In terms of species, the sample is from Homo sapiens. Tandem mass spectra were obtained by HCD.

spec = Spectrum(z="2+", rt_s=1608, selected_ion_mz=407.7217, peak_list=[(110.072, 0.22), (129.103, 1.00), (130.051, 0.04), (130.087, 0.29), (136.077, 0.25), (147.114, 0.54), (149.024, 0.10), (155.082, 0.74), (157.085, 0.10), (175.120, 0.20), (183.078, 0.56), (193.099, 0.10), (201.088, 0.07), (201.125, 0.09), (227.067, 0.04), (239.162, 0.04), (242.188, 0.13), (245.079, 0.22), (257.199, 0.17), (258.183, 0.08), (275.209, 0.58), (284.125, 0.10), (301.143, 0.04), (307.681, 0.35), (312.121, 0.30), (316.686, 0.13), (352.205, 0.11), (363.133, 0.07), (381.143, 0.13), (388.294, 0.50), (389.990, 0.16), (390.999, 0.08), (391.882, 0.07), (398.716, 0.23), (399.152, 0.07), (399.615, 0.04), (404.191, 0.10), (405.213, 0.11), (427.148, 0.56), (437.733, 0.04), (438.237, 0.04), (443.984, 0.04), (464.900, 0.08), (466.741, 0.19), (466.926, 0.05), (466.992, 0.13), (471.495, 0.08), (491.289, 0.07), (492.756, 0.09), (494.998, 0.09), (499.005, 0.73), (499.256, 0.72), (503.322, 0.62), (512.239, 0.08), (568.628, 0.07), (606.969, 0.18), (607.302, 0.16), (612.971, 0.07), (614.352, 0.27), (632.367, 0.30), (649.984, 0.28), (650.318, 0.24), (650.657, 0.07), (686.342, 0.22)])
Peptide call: (-17.03)-QAEDIKK
Posterior probability: 0.99
PTMs: cyclisation to pyroglutamate on the N-terminus | Formula: C35H59N9O13 | Calculated mass: 813.4232 Da | Error: +6.9 ppm | Intensity explained: 60% | Cleavages seen: 6 of 6 | Measured neutral mass: 813.429 Da | Residues the ladder does not order: none
Explained peaks: y1-H2O (129.103), y1-NH3 (130.087), y1 (147.114), a2 (155.082), b2 (183.078), int(AE) (201.088), int(ED-H2O) (227.067), int(IK) (242.188), int(ED) (245.079), y2-H2O (257.199), y2-NH3 (258.183), y2 (275.209), a3 (284.125), y5-H2O++ (307.681), b3 (312.121), y5++ (316.686), y6++ (352.205), y3 (388.294), precursor-H2O++ (398.716), a4 (399.152), b4 (427.148), y4 (503.322), y5-H2O (614.352), y5 (632.367), b6-H2O (650.318)